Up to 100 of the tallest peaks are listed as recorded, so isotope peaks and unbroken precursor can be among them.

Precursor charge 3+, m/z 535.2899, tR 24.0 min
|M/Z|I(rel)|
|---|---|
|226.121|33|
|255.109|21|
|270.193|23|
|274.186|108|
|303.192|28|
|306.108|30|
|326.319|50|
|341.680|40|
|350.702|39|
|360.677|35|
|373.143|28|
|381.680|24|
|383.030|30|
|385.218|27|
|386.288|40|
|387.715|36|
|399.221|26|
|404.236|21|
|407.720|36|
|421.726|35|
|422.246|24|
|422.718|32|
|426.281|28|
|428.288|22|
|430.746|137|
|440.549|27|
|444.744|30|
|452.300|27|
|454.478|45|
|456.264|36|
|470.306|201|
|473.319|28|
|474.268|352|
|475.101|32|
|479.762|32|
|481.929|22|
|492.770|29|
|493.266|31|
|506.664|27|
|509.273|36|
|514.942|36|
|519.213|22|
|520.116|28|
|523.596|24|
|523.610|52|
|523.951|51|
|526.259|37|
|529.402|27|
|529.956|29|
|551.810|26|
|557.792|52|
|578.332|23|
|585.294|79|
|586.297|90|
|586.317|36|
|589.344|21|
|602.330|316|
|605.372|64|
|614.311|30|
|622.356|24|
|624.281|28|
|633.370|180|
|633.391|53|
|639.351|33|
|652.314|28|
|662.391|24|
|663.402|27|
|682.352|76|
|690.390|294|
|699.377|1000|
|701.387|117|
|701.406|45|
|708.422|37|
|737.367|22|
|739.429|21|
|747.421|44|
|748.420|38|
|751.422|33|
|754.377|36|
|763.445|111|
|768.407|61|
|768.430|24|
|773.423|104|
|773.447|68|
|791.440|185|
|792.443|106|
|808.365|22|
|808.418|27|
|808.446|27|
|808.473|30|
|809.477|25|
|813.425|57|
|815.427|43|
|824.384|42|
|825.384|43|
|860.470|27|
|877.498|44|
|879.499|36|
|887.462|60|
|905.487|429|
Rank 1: RLVTYGTNPQAEVR
Confidence in the match: near certain, 99%
Modifications: none; Error: +0.0 ppm; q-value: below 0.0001; Taxon: Caulobacter vibrioides
Labelled peaks: 274.186: y2 +VR | 474.268: y4 +AE | 602.330: y5 +Q | 699.377: y6 +P | 813.425: y7 +N | 270.193: b2 +RL | 470.306: b4 +VT | 633.370: b5 +Y | 690.390: b6 +G | 791.440: b7 +T | 905.487: b8 +N | 385.218: y3-H2O | 456.264: y4-H2O | 585.294: y5-NH3 | 682.352: y6-NH3 | 341.680: y6-NH3++ | 452.300: b4-H2O | 773.423: b7-H2O | 387.715: b7-NH3++ | 887.462: b8-H2O | 492.770: b9-H2O++ | 493.266: b9-NH3++ | 605.372: a5 | 763.445: a7 | 792.443: b7 13C

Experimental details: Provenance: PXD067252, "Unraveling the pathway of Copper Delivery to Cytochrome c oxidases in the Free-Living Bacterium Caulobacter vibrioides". The sample derives from Caulobacter vibrioides NA1000. Enzyme: trypsin. Tandem mass spectra were obtained on timsTOF Pro.